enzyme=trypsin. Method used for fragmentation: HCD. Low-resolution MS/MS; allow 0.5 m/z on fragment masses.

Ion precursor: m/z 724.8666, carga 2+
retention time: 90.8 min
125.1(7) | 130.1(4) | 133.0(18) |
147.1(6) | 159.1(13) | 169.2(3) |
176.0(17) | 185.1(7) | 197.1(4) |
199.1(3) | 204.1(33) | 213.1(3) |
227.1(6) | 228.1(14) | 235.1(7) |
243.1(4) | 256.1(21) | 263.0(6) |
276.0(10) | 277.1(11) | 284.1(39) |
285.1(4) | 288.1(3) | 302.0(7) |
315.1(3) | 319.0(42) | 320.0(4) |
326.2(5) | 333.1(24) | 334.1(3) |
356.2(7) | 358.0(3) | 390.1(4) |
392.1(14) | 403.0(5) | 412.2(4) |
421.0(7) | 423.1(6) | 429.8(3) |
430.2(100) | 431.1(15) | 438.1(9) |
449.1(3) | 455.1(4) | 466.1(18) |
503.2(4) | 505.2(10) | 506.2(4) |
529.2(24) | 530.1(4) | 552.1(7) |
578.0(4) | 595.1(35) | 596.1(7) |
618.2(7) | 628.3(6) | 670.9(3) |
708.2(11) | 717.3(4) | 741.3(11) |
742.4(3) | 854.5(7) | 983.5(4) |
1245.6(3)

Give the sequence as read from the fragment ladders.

In neutral form, the 2+ precursor at m/z 724.8666 has a mass of 1447.719 Da.

y ions read from the C-terminal end; the starting point is water plus a proton (19.018):
y1 147.1: +128.1 = K/Q
y2 333.1: +186.0 = W
y3 430.2: +97.1 = P
y4 529.2: +99.0 = V
y5 628.3: +99.1 = V
y6 741.3: +113.0 = L/I
y7 854.5: +113.2 = L/I
y8 983.5: +129.0 = E
y10 1245.6: +262.1 = a gap that may be D + F, or D + M(+15.99), or M + M, or V + Y (this step gives no order)
Beyond the last y ion, up to the whole peptide (MH+): 203.1 = a gap, not read here

b series | from N-terminus | start H+ (1.007):
b? 204.1: +203.1 = a gap, not read here
b? 319.0: +114.9 = D
b? 466.1: +147.1 = F
b? 595.1: +129.0 = E
b? 708.2: +113.1 = L/I

Reading, N- to C-terminus: <gap 203.1>DFELLVVPW(K/Q) (unresolved stretches are given as masses). Leu and Ile weigh the same, so both are written L.

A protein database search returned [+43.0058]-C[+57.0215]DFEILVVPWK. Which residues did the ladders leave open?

- [+43.0058]-C[+57.0215]: calculated 203.036, observed 203.1
Its calculated mass is 1447.717 Da, and the precursor gives 1447.719.

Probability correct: 90%
Fragment matches: 430.2 [y3]; 319.0 [b2]; 595.1 [b4]; 204.1 [b1]; 529.2 [y4]; 333.1 [y2]; 466.1 [b3]; 176.0 [a1]; 431.1 [y3+i]; 159.1 [immonium W]; 741.3 [y6]; 708.2 [b5]; 438.1 [a3]; 596.1 [b4+i]; 302.0 [b2-NH3]; 854.5 [y7]; 628.3 [y5]; 147.1 [y1]; 530.1 [y4+i]; 412.2 [y3-H2O]; 130.1 [y1-NH3]; 983.5 [y8]; 449.1 [b3-NH3]; 1245.6 [y10]; 315.1 [y2-H2O]; 742.4 [y6+i]